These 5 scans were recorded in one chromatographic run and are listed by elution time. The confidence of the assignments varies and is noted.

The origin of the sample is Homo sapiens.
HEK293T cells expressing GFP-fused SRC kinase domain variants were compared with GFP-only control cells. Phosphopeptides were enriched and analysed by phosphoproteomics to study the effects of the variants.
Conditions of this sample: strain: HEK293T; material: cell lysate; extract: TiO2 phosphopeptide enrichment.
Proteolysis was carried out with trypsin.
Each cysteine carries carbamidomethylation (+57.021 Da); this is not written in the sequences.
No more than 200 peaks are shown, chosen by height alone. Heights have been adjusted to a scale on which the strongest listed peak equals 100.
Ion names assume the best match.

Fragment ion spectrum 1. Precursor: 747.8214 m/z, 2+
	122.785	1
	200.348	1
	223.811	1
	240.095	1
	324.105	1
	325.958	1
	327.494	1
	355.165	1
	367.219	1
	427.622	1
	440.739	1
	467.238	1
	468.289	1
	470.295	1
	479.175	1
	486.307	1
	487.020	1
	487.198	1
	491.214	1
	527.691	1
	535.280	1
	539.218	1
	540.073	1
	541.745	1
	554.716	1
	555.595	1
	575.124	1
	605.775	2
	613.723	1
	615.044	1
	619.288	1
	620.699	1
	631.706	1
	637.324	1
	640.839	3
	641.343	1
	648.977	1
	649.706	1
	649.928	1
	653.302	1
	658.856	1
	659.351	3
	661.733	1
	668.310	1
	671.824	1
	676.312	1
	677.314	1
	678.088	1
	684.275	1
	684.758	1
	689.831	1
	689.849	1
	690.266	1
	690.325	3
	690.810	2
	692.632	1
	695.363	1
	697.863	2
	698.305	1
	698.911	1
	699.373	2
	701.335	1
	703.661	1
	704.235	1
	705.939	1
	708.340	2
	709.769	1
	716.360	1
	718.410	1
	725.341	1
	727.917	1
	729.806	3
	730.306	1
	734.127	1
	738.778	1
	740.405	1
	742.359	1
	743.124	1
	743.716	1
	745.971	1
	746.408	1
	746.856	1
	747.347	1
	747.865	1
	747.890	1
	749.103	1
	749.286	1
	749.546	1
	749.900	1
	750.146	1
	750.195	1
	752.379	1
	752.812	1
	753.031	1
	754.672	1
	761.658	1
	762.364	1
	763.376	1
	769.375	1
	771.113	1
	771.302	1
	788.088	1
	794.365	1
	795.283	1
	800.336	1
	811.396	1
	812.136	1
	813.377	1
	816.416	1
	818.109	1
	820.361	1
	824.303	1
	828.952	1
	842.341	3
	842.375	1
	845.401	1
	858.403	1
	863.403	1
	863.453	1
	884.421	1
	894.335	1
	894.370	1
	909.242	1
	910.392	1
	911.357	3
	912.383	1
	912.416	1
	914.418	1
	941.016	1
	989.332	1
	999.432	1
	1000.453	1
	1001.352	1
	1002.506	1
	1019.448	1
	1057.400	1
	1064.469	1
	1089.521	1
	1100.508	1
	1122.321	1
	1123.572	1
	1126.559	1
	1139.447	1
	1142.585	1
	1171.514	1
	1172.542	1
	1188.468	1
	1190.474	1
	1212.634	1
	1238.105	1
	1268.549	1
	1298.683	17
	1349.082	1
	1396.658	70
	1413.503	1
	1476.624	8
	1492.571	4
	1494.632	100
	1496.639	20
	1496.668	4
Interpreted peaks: 324.105 [b2] | 468.289 [y4-18] | 486.307 [y4] | 491.214 [y9-18^2] | 541.745 [y10-18^2] | 653.302 [y5] | 684.275 [b6] | 771.302 [b7] | 842.341 [b8] | 911.357 [b9-98] | 912.416 [y8] | 999.432 [y9] | 1002.506 [y10-98] | 1100.508 [y10] | 1171.514 [y11] | 1494.632 [precursor]
Possible sequences:
#1 RS[Phospho]ATSTSAS[Phospho]PTLR (confidence 20%)
#2 RSATS[Phospho]TSAS[Phospho]PTLR (confidence 15%)
#3 RSAT[Phospho]STSAS[Phospho]PTLR (confidence 10%)
#4 RSATST[Phospho]SAS[Phospho]PTLR (confidence 5%)
Localization is not certain.

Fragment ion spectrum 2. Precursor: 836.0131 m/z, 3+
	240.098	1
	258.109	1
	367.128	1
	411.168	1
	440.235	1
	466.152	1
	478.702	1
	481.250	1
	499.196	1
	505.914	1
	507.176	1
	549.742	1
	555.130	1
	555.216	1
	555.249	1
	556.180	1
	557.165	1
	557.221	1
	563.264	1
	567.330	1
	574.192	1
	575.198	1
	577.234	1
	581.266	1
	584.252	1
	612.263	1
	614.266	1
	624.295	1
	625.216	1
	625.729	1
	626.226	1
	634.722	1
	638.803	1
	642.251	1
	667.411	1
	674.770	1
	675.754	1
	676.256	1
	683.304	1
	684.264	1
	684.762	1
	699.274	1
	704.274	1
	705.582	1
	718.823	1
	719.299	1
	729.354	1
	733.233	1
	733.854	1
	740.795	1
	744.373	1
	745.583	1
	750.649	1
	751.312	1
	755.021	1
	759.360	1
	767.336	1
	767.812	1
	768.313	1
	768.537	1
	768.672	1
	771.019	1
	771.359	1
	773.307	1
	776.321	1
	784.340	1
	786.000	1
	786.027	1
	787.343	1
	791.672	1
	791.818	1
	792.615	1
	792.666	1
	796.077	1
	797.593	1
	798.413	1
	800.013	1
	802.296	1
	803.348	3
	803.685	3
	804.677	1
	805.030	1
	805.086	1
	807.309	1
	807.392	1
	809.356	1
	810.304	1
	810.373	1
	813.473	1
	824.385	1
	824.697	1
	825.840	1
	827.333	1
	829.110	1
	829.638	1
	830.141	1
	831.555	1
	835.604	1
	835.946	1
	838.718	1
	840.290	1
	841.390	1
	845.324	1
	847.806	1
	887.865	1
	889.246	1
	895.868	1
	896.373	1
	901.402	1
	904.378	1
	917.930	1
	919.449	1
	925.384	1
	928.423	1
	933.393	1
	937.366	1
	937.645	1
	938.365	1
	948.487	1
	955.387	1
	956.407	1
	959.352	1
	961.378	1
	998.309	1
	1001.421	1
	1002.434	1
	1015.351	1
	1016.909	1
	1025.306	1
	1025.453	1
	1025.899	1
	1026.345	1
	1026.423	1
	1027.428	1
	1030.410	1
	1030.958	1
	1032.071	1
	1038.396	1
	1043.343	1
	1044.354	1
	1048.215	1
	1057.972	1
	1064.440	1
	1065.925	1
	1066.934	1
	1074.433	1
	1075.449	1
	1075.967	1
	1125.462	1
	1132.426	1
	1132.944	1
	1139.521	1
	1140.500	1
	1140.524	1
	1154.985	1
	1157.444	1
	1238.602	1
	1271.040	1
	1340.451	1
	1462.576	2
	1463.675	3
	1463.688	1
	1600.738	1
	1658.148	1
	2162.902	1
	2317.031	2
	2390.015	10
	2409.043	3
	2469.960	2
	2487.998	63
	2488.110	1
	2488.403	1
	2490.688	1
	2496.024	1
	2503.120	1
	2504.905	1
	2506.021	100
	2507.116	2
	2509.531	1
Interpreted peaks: 240.098 [b2-18] | 258.109 [b2] | 411.168 [y3] | 555.216 [y5] | 574.192 [b5-98] | 625.216 [y6-17] | 625.729 [b10-18^2] | 626.226 [b10-17^2] | 634.722 [b10^2] | 642.251 [y6] | 675.754 [b11-17^2] | 676.256 [b11-17^2 13C] | 684.264 [b11^2] | 684.762 [b11^2 13C] | 699.274 [y7] | 729.354 [y8-98] | 740.795 [b12^2] | 767.812 [b13-17^2] | 768.313 [b13-17^2 13C] | 776.321 [b13^2] | 803.348 [precursor-98^3] | 803.685 [precursor-98^3 13C] | 810.304 [y8-17] | 827.333 [y8] | 889.246 [b7-17] | 895.868 [b15-17^2] | 896.373 [b15-17^2 13C] | 904.378 [b15^2] | 917.930 [y17^2] | 937.366 [y9-18] | 938.365 [y9-17] | 955.387 [y9] | 1001.421 [y18^2] | 1015.351 [a8] | 1026.423 [y10] | 1043.343 [b8] | 1075.967 [y20-98^2] | 1139.521 [y11] | 1140.500 [y21-98^2] | 1140.524 [y11 13C] | 1238.602 [y12] | 1462.576 [b12-18] | 1463.675 [y14] | 1600.738 [y15] | 2506.021 [precursor]
Possible sequences:
#1 QESCS[Phospho]PHHPQVLAQQGSGSS[Phospho]PK (confidence 30%)
#2 QESCS[Phospho]PHHPQVLAQQGSGS[Phospho]SPK (confidence 10%)
#3 QES[Phospho]CSPHHPQVLAQQGSGSS[Phospho]PK (confidence 10%)
#4 QESCS[Phospho]PHHPQVLAQQGS[Phospho]GSSPK (confidence 5%)
Localization is not certain.

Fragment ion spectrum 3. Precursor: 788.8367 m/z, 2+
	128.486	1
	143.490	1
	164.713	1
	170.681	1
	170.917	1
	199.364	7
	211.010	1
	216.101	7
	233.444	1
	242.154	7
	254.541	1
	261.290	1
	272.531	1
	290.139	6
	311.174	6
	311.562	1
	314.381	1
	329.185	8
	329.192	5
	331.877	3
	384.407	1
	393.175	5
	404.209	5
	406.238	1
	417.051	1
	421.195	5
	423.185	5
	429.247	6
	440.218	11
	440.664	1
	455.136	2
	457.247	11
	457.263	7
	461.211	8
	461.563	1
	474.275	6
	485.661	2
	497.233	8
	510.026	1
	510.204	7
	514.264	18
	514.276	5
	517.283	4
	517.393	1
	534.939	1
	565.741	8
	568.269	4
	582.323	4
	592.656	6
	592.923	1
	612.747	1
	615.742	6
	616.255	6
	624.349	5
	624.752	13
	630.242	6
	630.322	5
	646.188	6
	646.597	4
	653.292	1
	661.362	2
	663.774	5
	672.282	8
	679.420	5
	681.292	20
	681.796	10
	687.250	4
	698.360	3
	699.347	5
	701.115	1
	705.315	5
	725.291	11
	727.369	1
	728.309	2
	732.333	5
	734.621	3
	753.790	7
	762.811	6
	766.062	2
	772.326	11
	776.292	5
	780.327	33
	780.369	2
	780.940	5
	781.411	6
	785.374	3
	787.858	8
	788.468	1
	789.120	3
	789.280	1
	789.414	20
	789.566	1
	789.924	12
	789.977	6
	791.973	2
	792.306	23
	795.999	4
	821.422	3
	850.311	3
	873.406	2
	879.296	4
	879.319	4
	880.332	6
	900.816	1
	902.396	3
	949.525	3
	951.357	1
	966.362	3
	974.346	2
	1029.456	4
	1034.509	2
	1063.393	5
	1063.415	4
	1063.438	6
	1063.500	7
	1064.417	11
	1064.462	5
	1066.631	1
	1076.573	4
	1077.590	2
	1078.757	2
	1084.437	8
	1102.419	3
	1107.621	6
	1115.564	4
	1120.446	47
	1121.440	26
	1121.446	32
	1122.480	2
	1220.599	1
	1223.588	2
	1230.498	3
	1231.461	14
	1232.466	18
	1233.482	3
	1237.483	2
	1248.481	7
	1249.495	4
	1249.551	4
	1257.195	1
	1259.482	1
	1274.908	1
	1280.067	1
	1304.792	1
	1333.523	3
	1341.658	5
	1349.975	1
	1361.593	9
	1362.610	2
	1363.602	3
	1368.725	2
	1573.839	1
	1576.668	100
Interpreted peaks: 216.101 [b2] | 311.174 [b3-18] | 329.185 [b3] | 429.247 [a4] | 440.218 [b4-17] | 457.247 [b4] | 497.233 [b5-17] | 514.264 [b5] | 615.742 [y10-18^2] | 624.752 [y10^2] | 672.282 [y11-18^2] | 681.292 [y11^2] | 681.796 [y11^2 13C] | 687.250 [y4-18] | 698.360 [b7] | 780.327 [precursor-17^2] | 785.374 [b8] | 792.306 [y5] | 879.319 [y6] | 966.362 [y7] | 1063.415 [y8] | 1102.419 [y9-18] | 1120.446 [y9] | 1121.440 [y9 13C] | 1121.446 [y9 13C] | 1230.498 [y10-18] | 1231.461 [y10-17] | 1232.466 [y10-17 13C] | 1248.481 [y10] | 1249.495 [y10 13C] | 1361.593 [y11] | 1576.668 [precursor]
Possible sequences:
#1 SQLQGPSSSEY[Phospho]WK (confidence 99%)
Modified residues: phosphorylation on Y11; Error: -1.1 ppm

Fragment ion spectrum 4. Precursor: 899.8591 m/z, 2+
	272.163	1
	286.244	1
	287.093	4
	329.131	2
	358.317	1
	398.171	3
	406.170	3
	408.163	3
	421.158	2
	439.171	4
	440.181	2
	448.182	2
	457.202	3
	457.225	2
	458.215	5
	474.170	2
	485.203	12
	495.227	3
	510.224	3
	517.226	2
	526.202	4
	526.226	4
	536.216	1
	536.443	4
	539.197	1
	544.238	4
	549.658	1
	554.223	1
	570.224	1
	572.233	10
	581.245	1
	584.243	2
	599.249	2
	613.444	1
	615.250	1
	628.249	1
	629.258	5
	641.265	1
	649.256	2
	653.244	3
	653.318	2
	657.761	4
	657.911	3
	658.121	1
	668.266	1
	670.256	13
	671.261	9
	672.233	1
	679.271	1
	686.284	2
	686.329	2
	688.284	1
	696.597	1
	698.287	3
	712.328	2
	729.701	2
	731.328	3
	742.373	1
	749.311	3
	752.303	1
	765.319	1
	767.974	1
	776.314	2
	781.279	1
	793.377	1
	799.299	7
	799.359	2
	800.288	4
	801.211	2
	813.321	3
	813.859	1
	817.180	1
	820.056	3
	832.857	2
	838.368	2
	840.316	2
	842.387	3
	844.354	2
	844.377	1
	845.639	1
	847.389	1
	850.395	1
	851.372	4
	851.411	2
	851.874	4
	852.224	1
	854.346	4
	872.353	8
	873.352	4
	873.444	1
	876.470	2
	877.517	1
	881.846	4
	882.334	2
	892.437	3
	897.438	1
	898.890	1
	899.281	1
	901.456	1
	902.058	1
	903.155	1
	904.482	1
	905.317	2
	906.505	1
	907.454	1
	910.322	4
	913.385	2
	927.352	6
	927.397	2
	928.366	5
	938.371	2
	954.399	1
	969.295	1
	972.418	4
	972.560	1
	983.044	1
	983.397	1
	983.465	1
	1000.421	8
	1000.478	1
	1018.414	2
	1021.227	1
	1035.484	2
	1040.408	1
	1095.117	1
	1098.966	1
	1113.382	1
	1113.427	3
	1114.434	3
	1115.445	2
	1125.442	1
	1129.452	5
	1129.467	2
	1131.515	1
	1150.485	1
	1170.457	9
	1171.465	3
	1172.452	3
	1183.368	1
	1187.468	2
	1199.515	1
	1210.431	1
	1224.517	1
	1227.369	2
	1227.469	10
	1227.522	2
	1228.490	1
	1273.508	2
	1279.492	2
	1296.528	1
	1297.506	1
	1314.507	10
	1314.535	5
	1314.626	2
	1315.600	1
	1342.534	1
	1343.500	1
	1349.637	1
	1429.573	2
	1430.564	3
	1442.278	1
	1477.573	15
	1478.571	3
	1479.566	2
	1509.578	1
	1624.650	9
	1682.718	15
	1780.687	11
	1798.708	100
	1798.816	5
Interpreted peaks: 398.171 [SFY internal] | 421.158 [y3-18] | 439.171 [y3] | 485.203 [b4] | 526.202 [y4] | 544.238 [a5] | 554.223 [b5-18] | 572.233 [b5] | 629.258 [b6] | 649.256 [y12-17^2] | 657.761 [y12^2] | 668.266 [b7-18] | 670.256 [y6] | 671.261 [y6 13C] | 686.284 [b7] | 781.279 [y7-18] | 799.299 [y7] | 854.346 [b8-18] | 872.353 [b8] | 873.352 [b8 13C] | 910.322 [y8-17] | 927.352 [y8] | 972.418 [a9] | 983.397 [b9-17] | 1000.421 [b9] | 1113.427 [y9] | 1114.434 [y9 13C] | 1115.445 [y9 13C2] | 1129.452 [b10] | 1170.457 [y10] | 1171.465 [y10 13C] | 1210.431 [y11-17] | 1227.469 [y11] | 1273.508 [b12] | 1297.506 [y12-17] | 1314.507 [y12] | 1342.534 [b13-18] | 1343.500 [b13-17] | 1429.573 [b14-98] | 1477.573 [y13] | 1478.571 [y13 13C] | 1479.566 [y13 13C2] | 1624.650 [y14] | 1798.708 [precursor]
Possible sequences:
#1 SSFYSGGWQEGSSS[Phospho]PR (confidence 95%)
Modified residues: phosphorylation on S14; Error: +2.3 ppm

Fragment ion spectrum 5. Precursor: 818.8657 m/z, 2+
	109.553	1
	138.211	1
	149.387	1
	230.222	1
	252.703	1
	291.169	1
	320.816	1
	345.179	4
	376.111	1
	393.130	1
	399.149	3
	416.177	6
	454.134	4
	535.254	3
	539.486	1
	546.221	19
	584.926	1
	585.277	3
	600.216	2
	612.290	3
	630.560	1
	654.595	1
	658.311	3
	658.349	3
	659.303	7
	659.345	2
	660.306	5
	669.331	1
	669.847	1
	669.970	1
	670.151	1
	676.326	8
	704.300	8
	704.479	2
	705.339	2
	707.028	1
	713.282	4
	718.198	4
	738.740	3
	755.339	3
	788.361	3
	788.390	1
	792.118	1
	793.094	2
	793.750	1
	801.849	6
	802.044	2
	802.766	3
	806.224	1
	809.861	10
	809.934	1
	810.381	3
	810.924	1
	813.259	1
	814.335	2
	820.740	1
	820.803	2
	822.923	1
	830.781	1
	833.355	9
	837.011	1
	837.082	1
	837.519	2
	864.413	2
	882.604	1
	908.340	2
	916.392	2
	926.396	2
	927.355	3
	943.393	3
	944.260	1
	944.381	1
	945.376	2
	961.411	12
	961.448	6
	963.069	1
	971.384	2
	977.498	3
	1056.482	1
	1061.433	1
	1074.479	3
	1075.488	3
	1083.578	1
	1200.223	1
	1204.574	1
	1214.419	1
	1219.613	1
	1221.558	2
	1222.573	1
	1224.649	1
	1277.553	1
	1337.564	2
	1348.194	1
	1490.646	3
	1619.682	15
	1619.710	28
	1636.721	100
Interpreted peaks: 345.179 [y3-17] | 399.149 [b4-17] | 416.177 [b4] | 546.221 [b5-17] | 658.311 [b6-18] | 659.303 [b6-17] | 660.306 [b6-17 13C] | 676.326 [b6] | 704.300 [y5] | 809.861 [precursor-18^2] | 833.355 [y6] | 916.392 [b8-17] | 943.393 [y7-18] | 944.381 [y7-17] | 961.411 [y7] | 1056.482 [y8-18] | 1074.479 [y8] | 1075.488 [y8 13C] | 1221.558 [y9] | 1490.646 [b12] | 1636.721 [precursor]
Possible sequences:
#1 QTADFLQEY[Phospho]VTNK (confidence 98%)
Modified residues: phosphorylation on Y9; Error: -0.8 ppm